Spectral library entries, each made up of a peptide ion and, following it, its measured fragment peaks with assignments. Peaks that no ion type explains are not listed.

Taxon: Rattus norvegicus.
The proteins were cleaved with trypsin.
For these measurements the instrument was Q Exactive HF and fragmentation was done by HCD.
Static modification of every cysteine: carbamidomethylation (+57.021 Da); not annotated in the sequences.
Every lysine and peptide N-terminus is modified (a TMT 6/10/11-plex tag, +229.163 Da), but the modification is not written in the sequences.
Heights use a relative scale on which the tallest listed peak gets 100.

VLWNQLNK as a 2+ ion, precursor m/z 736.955
<peaks>
101.071 10 imm(Q)
230.171 100 whole tag
301.246 20 a1+
329.239 43 b1+
376.276 61 y1+
442.323 20 b2+
490.317 11 y2+
603.406 7 y3+
628.407 12 b3+
727.950 6 precursor-H2O++
728.446 16 precursor-NH3++
731.461 7 y4+
742.449 24 b4+
845.505 12 y5+
870.505 4 b5+
983.591 5 b6+
1031.586 14 y6+
1079.620 11 b7-H2O+
1144.663 15 y7+
</peaks>
Estimated confidence: firm, 99%

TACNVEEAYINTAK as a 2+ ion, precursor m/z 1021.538
<peaks>
136.076 6 imm(Y)
230.171 79 whole tag
303.223 8 a1+
331.219 36 b1+
374.258 6 a2+
376.277 63 y1+
402.256 28 b2+
447.314 28 y2+
534.293 8 a3+
548.361 31 y3+
562.287 14 b3+
645.375 6 y4-NH3+
648.335 4 a4+
662.407 50 y4+
676.332 30 b4+
747.404 16 a5+
775.393 21 b5+
904.447 30 b6+
938.552 30 y6+
1005.492 5 a7+
1009.591 32 y7+
1012.531 55 precursor-H2O++
1013.028 100 precursor-NH3++
1033.486 34 b7+
1104.527 38 b8+
1138.635 22 y8+
1366.736 10 y10+
1380.673 26 b10+
1480.788 8 y11+
1494.703 12 b11+
1595.762 10 b12+
1640.815 12 y12+
1666.796 8 b13+
1711.855 13 y13+
</peaks>
Estimated confidence: firm, 99%